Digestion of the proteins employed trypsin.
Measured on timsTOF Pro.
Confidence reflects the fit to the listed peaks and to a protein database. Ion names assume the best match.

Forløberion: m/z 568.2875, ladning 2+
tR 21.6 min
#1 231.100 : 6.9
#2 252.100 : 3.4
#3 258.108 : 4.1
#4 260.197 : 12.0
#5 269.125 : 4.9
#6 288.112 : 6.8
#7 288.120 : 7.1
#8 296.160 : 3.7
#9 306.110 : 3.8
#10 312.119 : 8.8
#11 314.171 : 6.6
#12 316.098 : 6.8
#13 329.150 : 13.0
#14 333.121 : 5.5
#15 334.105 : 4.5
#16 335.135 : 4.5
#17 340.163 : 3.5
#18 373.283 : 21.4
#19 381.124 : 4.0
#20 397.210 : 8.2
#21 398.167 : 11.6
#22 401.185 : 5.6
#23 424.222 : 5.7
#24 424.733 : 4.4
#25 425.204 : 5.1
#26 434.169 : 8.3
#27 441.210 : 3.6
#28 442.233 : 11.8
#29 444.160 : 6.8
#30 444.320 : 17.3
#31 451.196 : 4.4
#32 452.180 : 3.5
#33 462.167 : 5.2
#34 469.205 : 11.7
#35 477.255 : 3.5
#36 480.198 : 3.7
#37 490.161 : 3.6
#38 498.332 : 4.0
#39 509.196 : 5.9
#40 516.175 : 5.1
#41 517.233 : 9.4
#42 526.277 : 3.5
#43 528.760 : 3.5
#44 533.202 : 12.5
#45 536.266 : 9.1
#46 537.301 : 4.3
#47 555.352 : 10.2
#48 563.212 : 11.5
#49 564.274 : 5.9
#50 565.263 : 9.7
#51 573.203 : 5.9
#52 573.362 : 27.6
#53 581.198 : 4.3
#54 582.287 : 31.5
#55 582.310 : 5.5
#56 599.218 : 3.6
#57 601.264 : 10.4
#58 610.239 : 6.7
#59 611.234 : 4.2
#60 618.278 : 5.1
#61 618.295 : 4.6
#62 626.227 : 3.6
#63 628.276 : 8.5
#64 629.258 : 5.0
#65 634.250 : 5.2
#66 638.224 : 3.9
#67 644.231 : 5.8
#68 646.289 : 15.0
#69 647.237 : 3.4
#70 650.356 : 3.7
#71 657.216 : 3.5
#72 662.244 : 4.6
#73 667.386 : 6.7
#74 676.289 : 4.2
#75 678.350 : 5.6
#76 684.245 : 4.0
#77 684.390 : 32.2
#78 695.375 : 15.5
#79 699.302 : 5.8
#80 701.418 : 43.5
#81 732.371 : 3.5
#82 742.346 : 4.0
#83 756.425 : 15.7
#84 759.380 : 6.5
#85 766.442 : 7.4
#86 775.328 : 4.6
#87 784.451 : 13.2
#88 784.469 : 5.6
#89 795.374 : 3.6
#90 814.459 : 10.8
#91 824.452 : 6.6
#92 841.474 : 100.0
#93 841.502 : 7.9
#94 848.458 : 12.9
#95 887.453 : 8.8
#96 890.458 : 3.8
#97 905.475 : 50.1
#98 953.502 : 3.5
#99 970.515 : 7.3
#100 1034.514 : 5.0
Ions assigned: 231.10: b2, 260.20: y2, 288.12: b3, 296.16: int EAL-H2O, 314.17: int EAL, 316.10: int EGM(ox)-H2O, 333.12: int GM(ox)Q, 334.11: int EGM(ox), 373.28: y3, 424.73: y7^2+, 442.23: int QEAL, 444.32: y4, 462.17: int EGM(ox)Q, 555.35: y5-H2O, 563.21: b5, 573.36: y5, 684.39: y6-NH3, 701.42: y6, 848.46: y7, 905.48: y8, 1034.51: y9
First choice: TEGM(ox)QEALLK [99%]
PTMs: oxidation on M4; Molecular formula: C47H82N12O18S; Theoretical neutral mass: 1134.5591 Da; Mass error: +1.2 ppm; Matched intensity: 33%; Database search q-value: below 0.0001; Measured neutral mass: 1134.560 Da; Residues whose order the peaks leave open: L9-K10